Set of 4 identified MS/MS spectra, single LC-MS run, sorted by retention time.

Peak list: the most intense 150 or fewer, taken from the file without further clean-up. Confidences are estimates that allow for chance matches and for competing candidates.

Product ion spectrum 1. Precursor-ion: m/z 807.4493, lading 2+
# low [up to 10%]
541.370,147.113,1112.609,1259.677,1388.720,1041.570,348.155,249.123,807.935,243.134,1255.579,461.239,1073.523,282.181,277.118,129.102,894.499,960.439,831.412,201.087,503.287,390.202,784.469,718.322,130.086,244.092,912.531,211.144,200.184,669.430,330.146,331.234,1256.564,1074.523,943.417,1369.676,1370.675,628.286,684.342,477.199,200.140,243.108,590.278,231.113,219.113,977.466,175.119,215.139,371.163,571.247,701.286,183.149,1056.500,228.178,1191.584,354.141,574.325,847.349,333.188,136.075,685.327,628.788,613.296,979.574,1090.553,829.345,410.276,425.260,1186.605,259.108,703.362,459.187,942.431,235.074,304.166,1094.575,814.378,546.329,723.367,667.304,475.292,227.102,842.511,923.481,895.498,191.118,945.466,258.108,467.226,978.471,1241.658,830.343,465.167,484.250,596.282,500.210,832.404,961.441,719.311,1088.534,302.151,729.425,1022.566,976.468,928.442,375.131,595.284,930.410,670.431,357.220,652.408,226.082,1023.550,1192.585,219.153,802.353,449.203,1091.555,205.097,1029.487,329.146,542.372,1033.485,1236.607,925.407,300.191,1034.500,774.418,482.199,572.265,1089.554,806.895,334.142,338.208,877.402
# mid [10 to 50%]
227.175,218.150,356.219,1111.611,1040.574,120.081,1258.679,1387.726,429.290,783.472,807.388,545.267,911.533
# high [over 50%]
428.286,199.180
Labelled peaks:
- y4, 428.29
- a2, 199.18
- b2, 227.18
- y2, 218.15
- b3, 356.22
- y10, 1111.61
- y9, 1040.57
- imm(F), 120.08
- y11, 1258.68
- y12, 1387.73
- y4 isotope, 429.29
- y7, 783.47
- y8, 911.53
- y5, 541.37
- y1, 147.11
- y10 isotope, 1112.61
- y11 isotope, 1259.68
- y12 isotope, 1388.72
- y9 isotope, 1041.57
- internal EFA, 348.16
- internal EF-CO, 249.12
- internal IE, 243.13
- internal IEFA, 461.24
- b9, 1073.52
- internal PIA, 282.18
- internal EF, 277.12
- y1-H2O, 129.10
- y8-NH3, 894.50
- internal AE, 201.09
- b4, 503.29
- internal IEF, 390.20
- y7 isotope, 784.47
- y1-NH3, 130.09
- y8 isotope, 912.53
- internal IP, 211.14
- a2 isotope, 200.18
- y6, 669.43
- internal EFA-H2O, 330.15
- y3, 331.23
- b9 isotope, 1074.52
- internal EFAE, 477.20
- y2-H2O, 200.14
- internal QN, 243.11
- internal FA, 219.11
- internal IE-CO, 215.14
- internal IP-CO, 183.15
- b9-NH3, 1056.50
- b2 isotope, 228.18
- b5, 574.33
- y4-H2O, 410.28
- b10, 1186.61
- internal EF-H2O, 259.11
- b6, 703.36
- y10-NH3, 1094.58
- a5, 546.33
- a4, 475.29
- y8-NH3 isotope, 895.50
- internal FA-CO, 191.12
- b8, 945.47
- internal EQ, 258.11
- y11-NH3, 1241.66
- internal QNQI, 484.25
- internal EQNQ, 500.21
- y9-H2O, 1022.57
- b8-NH3, 928.44
- y6 isotope, 670.43
- b3 isotope, 357.22
- y6-NH3, 652.41
- y9-NH3, 1023.55
- y2 isotope, 219.15
- internal AEQ, 329.15
- y5 isotope, 542.37
- b3-H2O, 338.21
Call: LIEFAEQNQIPIAK
How sure: 0.99
Other contenders: none
Mods: none; Formula: C74H120N18O22; Error: +1.0 ppm; Stretches of unproven order: none
Likely interfering peptide: VGFADGEYVLNPEVQDM(+15.99)DHLR, 3+, precursor 807.38. Ions: y1 175.12, b3 304.17, y3 425.26, y6 802.35, y7 930.41, y10 1255.58

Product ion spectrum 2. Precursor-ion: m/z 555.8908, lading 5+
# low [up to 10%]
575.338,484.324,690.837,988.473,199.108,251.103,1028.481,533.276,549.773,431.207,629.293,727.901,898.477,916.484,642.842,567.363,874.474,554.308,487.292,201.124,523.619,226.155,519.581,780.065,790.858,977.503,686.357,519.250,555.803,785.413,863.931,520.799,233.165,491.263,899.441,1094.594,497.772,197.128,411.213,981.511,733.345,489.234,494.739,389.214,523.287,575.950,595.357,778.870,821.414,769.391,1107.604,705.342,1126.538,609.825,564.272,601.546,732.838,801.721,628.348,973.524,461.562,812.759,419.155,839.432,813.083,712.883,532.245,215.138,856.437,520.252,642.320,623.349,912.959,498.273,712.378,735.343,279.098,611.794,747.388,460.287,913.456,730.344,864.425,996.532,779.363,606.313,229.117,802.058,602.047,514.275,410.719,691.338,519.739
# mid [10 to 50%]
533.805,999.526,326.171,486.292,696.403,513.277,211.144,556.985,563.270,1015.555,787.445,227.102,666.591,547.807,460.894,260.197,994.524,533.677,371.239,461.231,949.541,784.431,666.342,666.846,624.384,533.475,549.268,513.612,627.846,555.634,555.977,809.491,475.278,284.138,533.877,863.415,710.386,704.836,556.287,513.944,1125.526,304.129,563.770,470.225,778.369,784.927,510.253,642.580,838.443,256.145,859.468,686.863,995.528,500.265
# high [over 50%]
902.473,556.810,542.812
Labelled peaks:
- y4, 486.29
- y13³⁺, 513.28
- b2, 211.14
- y2, 260.20
- y9, 994.52
- y22⁵⁺ 2nd isotope, 533.68
- y22⁵⁺ isotope, 533.48
- y13³⁺ isotope, 513.61
- y11²⁺, 627.85
- y22⁵⁺ 3rd isotope, 533.88
- y6, 710.39
- y13³⁺ 2nd isotope, 513.94
- y7, 838.44
- y9 isotope, 995.53
- y22⁵⁺, 533.28
- y4 isotope, 487.29
- y9-NH3, 977.50
- y9²⁺, 497.77
- y7-NH3²⁺, 411.21
- y7-NH3, 821.41
- y10, 1107.60
- y11²⁺ isotope, 628.35
- y16²⁺, 973.52
- y20³⁺, 812.76
- b21³⁺, 839.43
- y12-NH3²⁺ isotope, 712.88
- y5, 623.35
- y9²⁺ isotope, 498.27
- y12-NH3²⁺, 712.38
- y9 2nd isotope, 996.53
- y5-NH3, 606.31
- y13³⁺ 3rd isotope, 514.28
- y7-H2O²⁺, 410.72
Call: LPEVVEYRDHPWFIGVQSHPELK
How sure: 0.99
Other contenders: none
Mods: none; Formula: C130H191N33O35; Error: -0.2 ppm; Stretches of unproven order: V4-Y7, R8-H10, P11-W12, G15-V16, P20-E21, L22-K23

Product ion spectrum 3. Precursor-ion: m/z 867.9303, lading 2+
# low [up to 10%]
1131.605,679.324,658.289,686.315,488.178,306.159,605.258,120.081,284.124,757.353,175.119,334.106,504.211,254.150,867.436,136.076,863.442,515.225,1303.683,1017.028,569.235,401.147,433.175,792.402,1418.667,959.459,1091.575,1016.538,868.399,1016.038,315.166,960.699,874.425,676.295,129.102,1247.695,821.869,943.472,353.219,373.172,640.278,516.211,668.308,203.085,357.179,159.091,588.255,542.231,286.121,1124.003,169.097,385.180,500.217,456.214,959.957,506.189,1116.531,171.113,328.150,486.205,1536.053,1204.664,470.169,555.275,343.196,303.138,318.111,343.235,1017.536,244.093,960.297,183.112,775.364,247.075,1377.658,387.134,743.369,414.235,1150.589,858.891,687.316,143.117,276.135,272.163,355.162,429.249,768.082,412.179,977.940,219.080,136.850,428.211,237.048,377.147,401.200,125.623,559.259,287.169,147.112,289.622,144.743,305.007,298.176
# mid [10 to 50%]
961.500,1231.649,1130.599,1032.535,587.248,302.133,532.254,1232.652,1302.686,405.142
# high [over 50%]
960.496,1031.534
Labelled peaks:
- y8, 960.50
- y9, 1031.53
- y8 isotope, 961.50
- y11, 1231.65
- y10, 1130.60
- y9 isotope, 1032.54
- b6-H2O, 587.25
- b3, 302.13
- y4, 532.25
- y11 isotope, 1232.65
- y12, 1302.69
- internal SDMA, 405.14
- y10 isotope, 1131.61
- y5, 679.32
- b7-H2O, 686.32
- y2, 306.16
- b6, 605.26
- imm(F), 120.08
- b3-H2O, 284.12
- b8-H2O, 757.35
- y1, 175.12
- internal SDM, 334.11
- b5, 504.21
- y7, 863.44
- y4-NH3, 515.23
- y12 isotope, 1303.68
- b4, 433.18
- y6, 792.40
- internal APAL, 353.22
- internal MA, 203.09
- b6-H2O isotope, 588.26
- b2-H2O, 169.10
- internal VA, 171.11
- b5-H2O, 486.21
- internal ATVA, 343.20
- b3 isotope, 303.14
- internal DMA, 318.11
- b8, 775.36
- internal DM, 247.08
- b7-H2O isotope, 687.32
- internal VA-CO, 143.12
- internal PALF, 429.25
- internal DM-CO, 219.08
Call: VSDMATVAPALFPEMR
How sure: 0.99
Other contenders: none
Mods: none; Formula: C76H123N19O23S2; Error: -1.2 ppm; Stretches of unproven order: V1-D3, P13-E14

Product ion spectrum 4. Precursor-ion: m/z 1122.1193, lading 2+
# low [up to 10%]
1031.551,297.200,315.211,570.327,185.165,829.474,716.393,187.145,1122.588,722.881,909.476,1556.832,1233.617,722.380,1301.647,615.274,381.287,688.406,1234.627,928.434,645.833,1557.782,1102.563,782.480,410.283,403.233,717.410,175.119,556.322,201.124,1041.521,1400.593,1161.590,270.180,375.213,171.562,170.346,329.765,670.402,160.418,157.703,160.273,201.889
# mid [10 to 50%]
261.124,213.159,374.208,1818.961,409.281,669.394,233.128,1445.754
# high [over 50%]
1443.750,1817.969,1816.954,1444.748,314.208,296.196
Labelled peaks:
- y14, 1443.75
- y17 isotope, 1817.97
- y17, 1816.95
- y14 isotope, 1444.75
- b3, 314.21
- b3-H2O, 296.20
- internal PY, 261.12
- b2, 213.16
- internal IPY, 374.21
- y17 2nd isotope, 1818.96
- b4-H2O, 409.28
- b6-H2O, 669.39
- internal PY-CO, 233.13
- y14 2nd isotope, 1445.75
- y10, 1031.55
- b3-H2O isotope, 297.20
- b3 isotope, 315.21
- y6-NH3, 570.33
- a2, 185.17
- y8, 829.47
- y7, 716.39
- y14²⁺ isotope, 722.88
- y15, 1556.83
- y12, 1233.62
- y14²⁺, 722.38
- y12 isotope, 1234.63
- b7-H2O, 782.48
- b4-H2O isotope, 410.28
- y4, 403.23
- internal VT, 201.12
- internal IPY isotope, 375.21
- b6-H2O isotope, 670.40
Call: LVTIPYLPLSDAMIEAIAGQK
How sure: 0.99
Other contenders: none
Mods: none; Formula: C103H171N23O30S; Error: -1.9 ppm; Stretches of unproven order: L1-V2, P5-Y6, P8-L9, S10-D11, A12-M13, E15-I17, A18-K21

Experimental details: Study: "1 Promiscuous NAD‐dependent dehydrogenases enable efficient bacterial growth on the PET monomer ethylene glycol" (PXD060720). The origin of the sample is Paracoccus denitrificans SD1. Recorded for this sample: material: cells. The peptides come from proteins digested with trypsin. How were the spectra acquired? On Orbitrap Exploris 480, using HCD.